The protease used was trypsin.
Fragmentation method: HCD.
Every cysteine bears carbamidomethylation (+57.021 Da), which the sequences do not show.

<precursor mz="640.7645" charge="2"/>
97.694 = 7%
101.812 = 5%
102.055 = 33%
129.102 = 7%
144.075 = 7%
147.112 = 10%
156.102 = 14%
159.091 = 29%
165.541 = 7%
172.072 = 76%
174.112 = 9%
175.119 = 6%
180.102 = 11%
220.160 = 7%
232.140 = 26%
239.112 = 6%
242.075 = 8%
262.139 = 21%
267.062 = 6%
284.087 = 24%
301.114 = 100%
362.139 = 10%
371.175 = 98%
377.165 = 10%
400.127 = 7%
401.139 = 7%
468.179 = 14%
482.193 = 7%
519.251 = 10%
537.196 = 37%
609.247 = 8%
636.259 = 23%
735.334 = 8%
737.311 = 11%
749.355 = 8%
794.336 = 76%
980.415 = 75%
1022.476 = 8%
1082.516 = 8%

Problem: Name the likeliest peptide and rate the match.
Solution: NGEWGTVCDDK, 0.99

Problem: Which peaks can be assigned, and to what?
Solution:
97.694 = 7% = n/a
101.812 = 5% = n/a
102.055 = 33% = imm E
129.102 = 7% = y1-H2O
144.075 = 7% = a2
147.112 = 10% = y1
156.102 = 14% = n/a
159.091 = 29% = imm W
165.541 = 7% = n/a
172.072 = 76% = b2
174.112 = 9% = n/a
175.119 = 6% = n/a
180.102 = 11% = n/a
220.160 = 7% = n/a
232.140 = 26% = n/a
239.112 = 6% = n/a
242.075 = 8% = n/a
262.139 = 21% = y2
267.062 = 6% = n/a
284.087 = 24% = b3-NH3
301.114 = 100% = b3
362.139 = 10% = n/a
371.175 = 98% = n/a
377.165 = 10% = y3
400.127 = 7% = n/a
401.139 = 7% = n/a
468.179 = 14% = n/a
482.193 = 7% = y8-NH3(2+)
519.251 = 10% = n/a
537.196 = 37% = y4
609.247 = 8% = n/a
636.259 = 23% = y5
735.334 = 8% = n/a
737.311 = 11% = y6
749.355 = 8% = n/a
794.336 = 76% = y7
980.415 = 75% = y8
1022.476 = 8% = n/a
1082.516 = 8% = n/a

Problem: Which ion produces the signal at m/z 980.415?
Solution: The annotation at m/z 980.415 is y8, which stands for the last 8 residues (WGTVCDDK), charge 1+.

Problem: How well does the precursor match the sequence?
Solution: Referenced to the computed m/z of 640.7642, the error is +0.4 ppm.

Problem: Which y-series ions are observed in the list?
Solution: y1, y2, y3, y4, y5, y6, y7 and y8.